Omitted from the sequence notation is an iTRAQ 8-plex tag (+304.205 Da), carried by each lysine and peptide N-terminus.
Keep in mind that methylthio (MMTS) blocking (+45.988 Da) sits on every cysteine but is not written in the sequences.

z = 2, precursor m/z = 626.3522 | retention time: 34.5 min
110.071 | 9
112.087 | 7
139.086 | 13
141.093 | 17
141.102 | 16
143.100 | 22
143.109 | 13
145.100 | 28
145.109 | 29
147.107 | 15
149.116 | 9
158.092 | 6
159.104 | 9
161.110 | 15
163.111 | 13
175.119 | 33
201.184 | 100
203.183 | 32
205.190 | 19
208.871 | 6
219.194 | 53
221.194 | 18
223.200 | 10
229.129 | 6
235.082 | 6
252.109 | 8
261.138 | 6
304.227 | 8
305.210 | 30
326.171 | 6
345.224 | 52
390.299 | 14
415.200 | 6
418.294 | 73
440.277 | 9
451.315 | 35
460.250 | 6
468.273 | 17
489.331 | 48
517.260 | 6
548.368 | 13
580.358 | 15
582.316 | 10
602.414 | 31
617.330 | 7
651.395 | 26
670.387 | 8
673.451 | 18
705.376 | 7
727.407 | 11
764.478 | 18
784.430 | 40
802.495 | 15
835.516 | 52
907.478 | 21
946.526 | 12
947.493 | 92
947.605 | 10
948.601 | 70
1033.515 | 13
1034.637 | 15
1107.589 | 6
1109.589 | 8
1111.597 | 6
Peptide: YGGPLDVAR
Assignment confidence: 99%
Modified residues: only the fixed ones; Molecular formula: C49[13C]7H90N15[15N]O16; Precursor error: -2.2 ppm; Intensity explained: 19%; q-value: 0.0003; Measured neutral mass: 1250.690 Da; Residues whose order the peaks leave open: P4-L5, V7-A8
Peak identities:
110.071 | 9 (?)
112.087 | 7 (imm(R-NH3))
139.086 | 13 (?)
141.093 | 17 (?)
141.102 | 16 (?)
143.100 | 22 (?)
143.109 | 13 (?)
145.100 | 28 (?)
145.109 | 29 (?)
147.107 | 15 (?)
149.116 | 9 (?)
158.092 | 6 (y1-NH3)
159.104 | 9 (?)
161.110 | 15 (?)
163.111 | 13 (?)
175.119 | 33 (y1)
201.184 | 100 (?)
203.183 | 32 (?)
205.190 | 19 (?)
208.871 | 6 (?)
219.194 | 53 (?)
221.194 | 18 (?)
223.200 | 10 (?)
229.129 | 6 (y2-NH3)
235.082 | 6 (?)
252.109 | 8 (?)
261.138 | 6 (?)
304.227 | 8 (?)
305.210 | 30 (tag ion)
326.171 | 6 (?)
345.224 | 52 (y3)
390.299 | 14 (?)
415.200 | 6 (?)
418.294 | 73 (?)
440.277 | 9 (a1)
451.315 | 35 (?)
460.250 | 6 (y4)
468.273 | 17 (b1)
489.331 | 48 (?)
517.260 | 6 (?)
548.368 | 13 (?)
580.358 | 15 (?)
582.316 | 10 (b3)
602.414 | 31 (?)
617.330 | 7 (?)
651.395 | 26 (?)
670.387 | 8 (y6)
673.451 | 18 (?)
705.376 | 7 (?)
727.407 | 11 (y7)
764.478 | 18 (?)
784.430 | 40 (y8)
802.495 | 15 (?)
835.516 | 52 (?)
907.478 | 21 (b6)
946.526 | 12 (?)
947.493 | 92 (?)
947.605 | 10 (?)
948.601 | 70 (?)
1033.515 | 13 (?)
1034.637 | 15 (?)
1107.589 | 6 (?)
1109.589 | 8 (?)
1111.597 | 6 (?)

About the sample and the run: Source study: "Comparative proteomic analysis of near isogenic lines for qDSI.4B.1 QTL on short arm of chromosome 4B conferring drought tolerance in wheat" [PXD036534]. Derived from Triticum aestivum. Experimental condition: strain: near-isogenic line pair qDSI.4B.1-8; material: flag leaf; time: 7 days after anthesis; fraction: 8. Digestion protease: trypsin. MS instrument: Q Exactive HF.